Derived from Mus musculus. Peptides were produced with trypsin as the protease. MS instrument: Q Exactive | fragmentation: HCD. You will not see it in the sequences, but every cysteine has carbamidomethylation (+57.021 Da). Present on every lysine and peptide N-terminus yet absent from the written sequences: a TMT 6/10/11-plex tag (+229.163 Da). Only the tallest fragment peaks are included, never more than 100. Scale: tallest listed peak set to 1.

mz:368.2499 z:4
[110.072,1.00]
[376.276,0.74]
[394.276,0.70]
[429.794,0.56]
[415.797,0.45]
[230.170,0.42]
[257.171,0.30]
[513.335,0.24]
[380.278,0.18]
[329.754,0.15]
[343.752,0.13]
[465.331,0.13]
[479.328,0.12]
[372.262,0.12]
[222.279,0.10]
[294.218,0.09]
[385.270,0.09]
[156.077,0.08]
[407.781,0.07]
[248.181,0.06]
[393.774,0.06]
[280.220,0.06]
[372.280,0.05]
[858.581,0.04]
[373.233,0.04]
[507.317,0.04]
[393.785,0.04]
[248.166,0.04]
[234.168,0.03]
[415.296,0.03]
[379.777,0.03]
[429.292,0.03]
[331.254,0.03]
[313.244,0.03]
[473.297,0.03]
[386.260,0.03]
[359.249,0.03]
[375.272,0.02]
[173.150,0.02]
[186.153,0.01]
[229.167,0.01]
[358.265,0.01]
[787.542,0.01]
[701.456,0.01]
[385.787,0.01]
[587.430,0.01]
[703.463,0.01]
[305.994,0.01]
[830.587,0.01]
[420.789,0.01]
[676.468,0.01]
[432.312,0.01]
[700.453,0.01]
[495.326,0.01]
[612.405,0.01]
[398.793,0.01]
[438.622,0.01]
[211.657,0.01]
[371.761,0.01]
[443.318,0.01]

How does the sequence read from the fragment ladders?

Precursor neutral mass is 1468.970 Da (m/z 368.2499, charge state 4+).

y series, read from the C-terminus, starting from water plus a proton (19.018):
y1 376.276: +357.258 = K(+229.16)
y2 513.335: +137.059 = H
y3 612.405: +99.070 = V
Gap from the last y ion to MH+: 857.57 = a stretch of undetermined residues

With a proton (1.007) as the starting point, the b ladder from the N-terminus reads:
b1 587.430: +586.423 = K(+229.16) with the terminal +229.16
b3 787.542: +200.112 = possibly L/I + S, or T + V
b4 858.581: +71.039 = A
Last b -> MH+ - H2O (whole peptide): 593.39 = a stretch of undetermined residues

From these steps alone: K(200.112 Da)AVHK.

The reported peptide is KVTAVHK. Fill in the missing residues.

200.112: VT, 200.116 by calculation
Total: 1468.970 Da calculated, 1468.970 Da from the precursor.

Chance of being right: 99%
Explained peaks: 110.07 H immonium; 230.17 intact tag; 257.17 y2++; 294.22 b1++; 343.75 b2++; 358.27 y1-H2O+; 359.25 y1-NH3+; 376.28 y1+; 385.27 b3-H2O++; 394.28 b3++; 420.79 b4-H2O++; 429.79 b4++; 479.33 b5++; 495.33 y2-H2O+; 513.34 y2+; 587.43 b1+; 612.41 y3+; 787.54 b3+; 830.59 a4+; 858.58 b4+